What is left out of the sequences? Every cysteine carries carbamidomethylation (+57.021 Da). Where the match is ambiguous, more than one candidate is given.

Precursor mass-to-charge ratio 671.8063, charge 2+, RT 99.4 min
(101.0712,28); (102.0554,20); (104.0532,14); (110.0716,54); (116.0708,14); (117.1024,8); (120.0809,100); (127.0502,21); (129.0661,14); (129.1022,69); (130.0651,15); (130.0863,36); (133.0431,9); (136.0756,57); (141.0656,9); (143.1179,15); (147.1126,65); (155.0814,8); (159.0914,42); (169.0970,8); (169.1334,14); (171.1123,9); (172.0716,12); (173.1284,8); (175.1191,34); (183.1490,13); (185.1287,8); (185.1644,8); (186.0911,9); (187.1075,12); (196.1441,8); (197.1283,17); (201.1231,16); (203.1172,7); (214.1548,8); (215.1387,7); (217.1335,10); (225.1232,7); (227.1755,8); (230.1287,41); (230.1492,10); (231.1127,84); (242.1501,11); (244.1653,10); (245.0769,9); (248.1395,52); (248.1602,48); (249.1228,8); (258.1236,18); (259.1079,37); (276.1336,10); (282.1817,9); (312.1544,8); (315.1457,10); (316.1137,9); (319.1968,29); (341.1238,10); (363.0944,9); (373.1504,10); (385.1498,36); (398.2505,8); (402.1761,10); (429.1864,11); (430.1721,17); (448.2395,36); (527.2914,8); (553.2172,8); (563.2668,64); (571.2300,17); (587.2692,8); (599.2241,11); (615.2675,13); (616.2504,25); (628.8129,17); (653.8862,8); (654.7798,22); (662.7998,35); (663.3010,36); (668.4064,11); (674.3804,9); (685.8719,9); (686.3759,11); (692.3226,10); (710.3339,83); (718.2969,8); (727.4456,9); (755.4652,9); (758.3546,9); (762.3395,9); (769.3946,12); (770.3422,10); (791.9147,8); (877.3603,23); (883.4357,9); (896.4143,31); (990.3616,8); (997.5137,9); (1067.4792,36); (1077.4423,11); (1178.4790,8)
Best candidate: QFGNWFDEATK (secure)
Mods: none
Formula: C62H83N15O19
Calculated mass: 1341.5990 Da
Precursor mass error: -0.7 ppm
Matched intensity: 53%
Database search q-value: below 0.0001
Source protein: pyridoxal 5'-phosphate synthase (PNPO, E6ZI20)
Organism: Dicentrarchus labrax
Measured neutral mass: 1341.598 Da
Annotated peaks: 120.0809 -> F immonium; 710.3339 -> y6; 129.1022 -> y1-H2O; 147.1126 -> y1; 563.2668 -> y5; 248.1395 -> a2; 248.1602 -> y2; 159.0914 -> W immonium; 259.1079 -> b2-NH3; 1067.4792 -> y9; 130.0863 -> y1-NH3; 663.3010 -> parent-H2O++ iso1; 448.2395 -> y4; 662.7998 -> parent-H2O++; 896.4143 -> y7; 319.1968 -> y3; 101.0712 -> a1; 616.2504 -> b5-NH3; 877.3603 -> b7-H2O; 102.0554 -> E immonium; 258.1236 -> b2-H2O; 430.1721 -> b4-NH3; 615.2675 -> b5-H2O; 172.0716 -> int. GN; 1077.4423 -> b9-H2O; 429.1864 -> b4-H2O; 276.1336 -> b2; 230.1492 -> y2-H2O; 692.3226 -> y6-H2O; 315.1457 -> b3-H2O; 316.1137 -> int. DEA; 245.0769 -> int. DE; 762.3395 -> b6-H2O; 1178.4790 -> b10-H2O

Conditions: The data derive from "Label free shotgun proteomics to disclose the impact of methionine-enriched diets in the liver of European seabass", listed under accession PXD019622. The sample was sourced from Dicentrarchus labrax. Sample details: material: liver; time: 85 days of feeding. Protease used: trypsin. MS instrument: Q Exactive.